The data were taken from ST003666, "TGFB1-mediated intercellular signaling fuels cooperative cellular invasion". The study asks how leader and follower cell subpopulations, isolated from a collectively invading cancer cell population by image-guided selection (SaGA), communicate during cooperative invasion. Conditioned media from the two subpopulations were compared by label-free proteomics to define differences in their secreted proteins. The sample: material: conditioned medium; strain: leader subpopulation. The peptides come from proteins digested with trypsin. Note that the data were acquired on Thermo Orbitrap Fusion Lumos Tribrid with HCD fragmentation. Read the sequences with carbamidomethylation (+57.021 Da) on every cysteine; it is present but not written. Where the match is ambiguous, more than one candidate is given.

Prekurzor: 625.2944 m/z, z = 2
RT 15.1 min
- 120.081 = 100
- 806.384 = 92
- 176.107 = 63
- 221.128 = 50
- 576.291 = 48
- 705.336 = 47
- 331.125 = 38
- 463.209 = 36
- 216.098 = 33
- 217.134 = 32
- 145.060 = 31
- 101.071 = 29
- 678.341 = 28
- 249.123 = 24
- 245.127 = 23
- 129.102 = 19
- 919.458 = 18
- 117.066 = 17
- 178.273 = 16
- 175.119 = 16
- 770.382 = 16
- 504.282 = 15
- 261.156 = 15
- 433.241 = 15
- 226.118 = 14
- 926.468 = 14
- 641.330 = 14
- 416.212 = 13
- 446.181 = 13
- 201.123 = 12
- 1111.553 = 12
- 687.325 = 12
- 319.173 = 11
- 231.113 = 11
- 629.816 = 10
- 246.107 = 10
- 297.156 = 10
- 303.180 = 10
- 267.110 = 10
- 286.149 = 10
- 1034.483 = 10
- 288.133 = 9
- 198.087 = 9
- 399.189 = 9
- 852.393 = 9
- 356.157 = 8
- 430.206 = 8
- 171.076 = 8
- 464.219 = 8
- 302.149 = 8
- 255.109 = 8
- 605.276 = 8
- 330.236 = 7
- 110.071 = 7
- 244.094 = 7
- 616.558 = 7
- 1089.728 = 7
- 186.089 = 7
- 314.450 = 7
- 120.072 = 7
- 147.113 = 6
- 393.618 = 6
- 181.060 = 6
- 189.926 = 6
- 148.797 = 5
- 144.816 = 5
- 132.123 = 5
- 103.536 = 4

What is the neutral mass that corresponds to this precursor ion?
Neutral mass: 1248.574 Da; formula: (m/z − 1.00728) × 2.

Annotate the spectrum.
101.071 immonium Q
117.066 a2
145.060 b2
175.119 y1
198.087 b3-H2O
216.098 b3
244.094 internal GAD
286.149 y2-NH3
303.180 y2
331.125 b4
446.181 y3-NH3
463.209 y3
576.291 y4
687.325 y5-H2O
705.336 y5
806.384 y6
919.458 y7
1034.483 y8

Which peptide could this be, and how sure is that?
SGADLTEICQR
Reliability: near certain, 99%

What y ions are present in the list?
y1, y2, y3, y4, y5, y6, y7 and y8.

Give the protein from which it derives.
Transitional endoplasmic reticulum ATPase (VCP, P55072), residues 683 to 693.

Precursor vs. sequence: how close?
Error in ppm: -2.1 (calculated m/z 625.2957).

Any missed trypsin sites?
None were missed.